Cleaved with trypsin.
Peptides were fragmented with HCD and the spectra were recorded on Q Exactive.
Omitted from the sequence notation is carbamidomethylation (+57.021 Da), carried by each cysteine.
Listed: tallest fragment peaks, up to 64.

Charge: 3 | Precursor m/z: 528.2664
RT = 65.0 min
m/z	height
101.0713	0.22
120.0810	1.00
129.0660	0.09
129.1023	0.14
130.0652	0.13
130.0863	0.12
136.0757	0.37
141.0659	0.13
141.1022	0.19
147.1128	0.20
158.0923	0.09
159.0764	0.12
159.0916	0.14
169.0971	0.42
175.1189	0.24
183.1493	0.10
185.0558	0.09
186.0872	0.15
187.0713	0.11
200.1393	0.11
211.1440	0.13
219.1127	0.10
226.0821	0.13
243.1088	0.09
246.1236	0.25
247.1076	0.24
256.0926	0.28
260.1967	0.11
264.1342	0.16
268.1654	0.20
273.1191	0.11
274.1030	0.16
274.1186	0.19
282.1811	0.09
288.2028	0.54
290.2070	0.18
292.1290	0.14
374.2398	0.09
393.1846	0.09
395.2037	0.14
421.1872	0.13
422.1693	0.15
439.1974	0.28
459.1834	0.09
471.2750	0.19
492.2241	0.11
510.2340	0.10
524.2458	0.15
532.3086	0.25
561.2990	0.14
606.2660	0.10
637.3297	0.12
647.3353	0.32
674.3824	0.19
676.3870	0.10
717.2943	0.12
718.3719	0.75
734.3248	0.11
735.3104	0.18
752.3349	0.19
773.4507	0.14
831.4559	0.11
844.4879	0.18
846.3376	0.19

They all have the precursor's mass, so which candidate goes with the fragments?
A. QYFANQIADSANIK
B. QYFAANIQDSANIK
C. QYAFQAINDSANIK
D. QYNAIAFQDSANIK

Answer: A
Matching b and y ions: 11 for A, 8 for B, 7 for C and 6 for D.

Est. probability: 99%
Marked peaks: 101.0713 a1, 120.0810 imm F, 129.1023 y1-H2O, 130.0863 y1-NH3, 136.0757 imm Y, 141.0659 internal-SA-H2O, 147.1128 y1, 158.0923 internal-AN-CO, 159.0764 internal-SA, 186.0872 internal-AN, 187.0713 internal-AD, 219.1127 internal-FA, 243.1088 internal-NQ, 256.0926 internal-ADS-H2O, 260.1967 y2, 264.1342 a2, 273.1191 internal-SAN, 274.1030 internal-ADS, 274.1186 b2-H2O, 292.1290 b2, 374.2398 y3, 421.1872 b3-H2O, 422.1693 b3-NH3, 439.1974 b3, 492.2241 b4-H2O, 510.2340 b4, 532.3086 y5, 606.2660 b5-H2O, 637.3297 y12-H2O²⁺, 647.3353 y6, 718.3719 y7, 734.3248 b6-H2O, 735.3104 b6-NH3, 752.3349 b6, 831.4559 y8